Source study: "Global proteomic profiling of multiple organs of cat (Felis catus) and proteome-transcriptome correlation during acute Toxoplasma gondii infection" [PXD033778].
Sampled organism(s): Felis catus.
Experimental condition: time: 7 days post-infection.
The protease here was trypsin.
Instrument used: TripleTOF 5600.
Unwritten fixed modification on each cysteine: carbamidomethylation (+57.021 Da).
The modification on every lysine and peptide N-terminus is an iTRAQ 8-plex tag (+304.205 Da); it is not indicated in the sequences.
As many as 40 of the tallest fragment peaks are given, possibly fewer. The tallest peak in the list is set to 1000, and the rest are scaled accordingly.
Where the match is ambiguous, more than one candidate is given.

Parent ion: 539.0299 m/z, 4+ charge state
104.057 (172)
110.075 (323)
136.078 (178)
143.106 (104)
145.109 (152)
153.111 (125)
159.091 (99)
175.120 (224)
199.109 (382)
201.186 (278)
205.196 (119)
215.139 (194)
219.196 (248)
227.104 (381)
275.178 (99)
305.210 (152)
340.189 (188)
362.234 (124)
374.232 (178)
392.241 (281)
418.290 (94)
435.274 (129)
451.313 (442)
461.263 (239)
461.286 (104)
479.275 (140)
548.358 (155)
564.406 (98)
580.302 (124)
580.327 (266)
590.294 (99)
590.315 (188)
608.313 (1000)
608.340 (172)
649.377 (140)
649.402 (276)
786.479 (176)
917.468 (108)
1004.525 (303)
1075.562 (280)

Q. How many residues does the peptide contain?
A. The peptide has 16 residues.

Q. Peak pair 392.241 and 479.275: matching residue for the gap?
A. Subtraction gives 87.034, which matches the residue mass of serine (S) (87.032).

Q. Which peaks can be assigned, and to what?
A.
175.12,y1 +R
435.27,y3 +FL
548.36,y4 +L
649.40,y5 +T
1004.53,y8 +SMH
1075.56,y9 +A
392.24,b1 +S
479.28,b2 +S
608.31,b3 +E
461.26,b2-H2O
590.32,b3-H2O
580.33,a3
215.14,int. TL
305.21,whole tag

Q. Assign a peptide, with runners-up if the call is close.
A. SSEMPELASMHTLFLR
Probability correct: 99%

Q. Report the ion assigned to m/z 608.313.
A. Peak at m/z 608.313, assigned b3: the first 3 residues (SSE), charge 1+.

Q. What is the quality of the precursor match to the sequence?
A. Against the calculated m/z of 539.0314, the error is -2.7 ppm.

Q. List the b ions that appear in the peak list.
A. b1, b2 and b3.